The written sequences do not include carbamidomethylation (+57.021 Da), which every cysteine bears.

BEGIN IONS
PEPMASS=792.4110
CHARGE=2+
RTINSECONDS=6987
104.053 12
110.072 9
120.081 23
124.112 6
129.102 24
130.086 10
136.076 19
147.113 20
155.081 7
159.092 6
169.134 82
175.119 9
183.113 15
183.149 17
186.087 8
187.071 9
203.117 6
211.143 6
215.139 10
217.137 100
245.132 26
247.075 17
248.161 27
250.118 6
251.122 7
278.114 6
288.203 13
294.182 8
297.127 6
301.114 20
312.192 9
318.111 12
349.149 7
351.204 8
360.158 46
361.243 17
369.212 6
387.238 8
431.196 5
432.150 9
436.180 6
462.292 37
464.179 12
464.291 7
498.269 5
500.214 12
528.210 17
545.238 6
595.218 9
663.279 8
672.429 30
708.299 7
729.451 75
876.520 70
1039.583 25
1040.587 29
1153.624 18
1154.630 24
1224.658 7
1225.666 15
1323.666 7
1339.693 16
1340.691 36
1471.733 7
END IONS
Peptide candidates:
#1 IMDANYFGPITLTK: 0.99
Modified residues: none; Monoisotopic mass: 1582.8065 Da; Explained intensity: 74%; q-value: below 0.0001; Protein: Dehydrogenase/reductase SDR family member 7C (Dhrs7c, Q8CHS7); Protein's organism: Mus musculus; Residues whose order the peaks leave open: I1-M2, P9-I10
Peak annotations: 104.053 (imm M) | 120.081 (imm F) | 129.102 (y1-H2O) | 130.086 (y1-NH3) | 136.076 (imm Y) | 147.113 (y1) | 155.081 (int GP) | 183.149 (int PI-CO) | 186.087 (int AN) | 187.071 (int DA) | 211.143 (int PI) | 215.139 (int IT) | 217.137 (a2) | 245.132 (b2) | 247.075 (int MD) | 248.161 (y2) | 250.118 (int NY-CO) | 278.114 (int NY) | 294.182 (int PIT-H2O) | 301.114 (int DAN) | 312.192 (int PIT) | 318.111 (int MDA) | 349.149 (int ANY) | 360.158 (b3) | 361.243 (y3) | 369.212 (int GPIT) | 431.196 (b4) | 462.292 (y4) | 464.179 (int DANY) | 528.210 (b5-NH3) | 545.238 (b5) | 672.429 (y6) | 708.299 (b6) | 729.451 (y7) | 876.520 (y8) | 1039.583 (y9) | 1040.587 (y9 M+1) | 1153.624 (y10) | 1154.630 (y10 M+1) | 1224.658 (y11) | 1339.693 (y12)

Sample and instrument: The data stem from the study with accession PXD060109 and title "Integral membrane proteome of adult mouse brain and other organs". Species of origin: Mus musculus. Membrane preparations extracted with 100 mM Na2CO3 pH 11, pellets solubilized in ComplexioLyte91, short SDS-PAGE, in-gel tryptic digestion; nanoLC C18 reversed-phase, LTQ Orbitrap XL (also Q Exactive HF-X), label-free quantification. Experimental condition: genotype: wild type; material: skeletal muscle; extract: integral membrane fraction (carbonate-extracted); time: adult. Enzyme used for proteolysis: trypsin.